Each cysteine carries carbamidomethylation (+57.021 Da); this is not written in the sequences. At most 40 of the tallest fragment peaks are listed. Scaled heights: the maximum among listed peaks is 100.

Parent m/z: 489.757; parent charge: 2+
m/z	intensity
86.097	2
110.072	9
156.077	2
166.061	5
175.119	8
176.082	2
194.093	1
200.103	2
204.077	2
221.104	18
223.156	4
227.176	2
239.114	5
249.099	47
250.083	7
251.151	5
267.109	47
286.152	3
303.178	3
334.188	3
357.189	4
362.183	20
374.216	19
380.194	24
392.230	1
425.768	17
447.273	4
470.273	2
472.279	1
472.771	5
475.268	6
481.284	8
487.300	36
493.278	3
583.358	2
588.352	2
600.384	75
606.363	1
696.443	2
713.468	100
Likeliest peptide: [Glu->pyro-Glu]-EHIVNTQR (0.90)
Intensity explained: 23%
What each peak is: immonium L/I (86.097) | immonium H (110.072) | y(1) (175.119) | a(2) (221.104) | b(2) (249.099) | y(2)-NH3 (286.152) | y(2) (303.178) | a(3) (334.188) | y(6)-NH3 2+ (357.189) | b(3) (362.183)

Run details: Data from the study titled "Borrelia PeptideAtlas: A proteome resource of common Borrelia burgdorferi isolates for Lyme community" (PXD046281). organism=Borreliella burgdorferi. The sample: run type: fraction series; strain: B31-5A4; extract: total proteome, high pH reversed-phase fractionation; fraction: fraction 3.